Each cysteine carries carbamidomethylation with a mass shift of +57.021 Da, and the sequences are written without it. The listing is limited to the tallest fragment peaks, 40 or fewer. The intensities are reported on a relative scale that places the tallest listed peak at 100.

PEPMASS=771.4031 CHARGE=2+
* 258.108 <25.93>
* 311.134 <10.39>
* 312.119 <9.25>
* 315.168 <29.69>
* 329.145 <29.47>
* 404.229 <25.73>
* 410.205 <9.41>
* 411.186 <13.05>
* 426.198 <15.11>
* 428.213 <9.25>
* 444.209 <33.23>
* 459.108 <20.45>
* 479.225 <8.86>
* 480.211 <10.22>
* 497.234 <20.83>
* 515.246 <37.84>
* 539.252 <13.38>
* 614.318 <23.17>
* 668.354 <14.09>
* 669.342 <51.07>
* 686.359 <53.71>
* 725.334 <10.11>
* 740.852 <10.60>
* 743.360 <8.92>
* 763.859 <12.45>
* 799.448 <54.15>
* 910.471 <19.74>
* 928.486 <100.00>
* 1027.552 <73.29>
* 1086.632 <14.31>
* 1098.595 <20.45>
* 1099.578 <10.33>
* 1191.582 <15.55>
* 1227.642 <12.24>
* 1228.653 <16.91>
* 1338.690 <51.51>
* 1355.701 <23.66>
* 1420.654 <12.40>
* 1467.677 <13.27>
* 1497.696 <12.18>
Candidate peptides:
  SVQEAVELQT(-h2o)AWAK	0.85
  something else	0.15
Modifications: dehydration on T10 | Molecular formula: C69H108N18O22 | Theoretical neutral mass: 1540.7886 Da | Error: +2.0 ppm | Matched intensity: 81% | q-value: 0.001 | Protein's organism: Caulobacter vibrioides | Observed mass: 1540.792 Da | Residues whose order the peaks leave open: S1-V2, Q9-A11, W12-K14
Identified fragments:
258.108  int(QE)
311.134  int(QEA-H2O)
315.168  b3
329.145  int(QEA)
404.229  y3
426.198  b4-H2O
428.213  int(VQEA)
444.209  b4
497.234  b5-H2O
515.246  b5
614.318  b6
668.354  y6-H2O
669.342  y6-NH3
686.359  y6
725.334  b7-H2O
743.360  b7
799.448  y7
910.471  y8-H2O
928.486  y8
1027.552  y9
1098.595  y10
1227.642  y11
1228.653  y11 13C
1338.690  y12-NH3
1355.701  y12

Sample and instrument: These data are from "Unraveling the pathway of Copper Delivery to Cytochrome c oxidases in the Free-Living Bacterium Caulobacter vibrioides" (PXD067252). The biological material was derived from Caulobacter vibrioides NA1000. Experimental condition: strain: NA1000; material: whole cells. Digest: trypsin. Acquisition instrument: timsTOF Pro.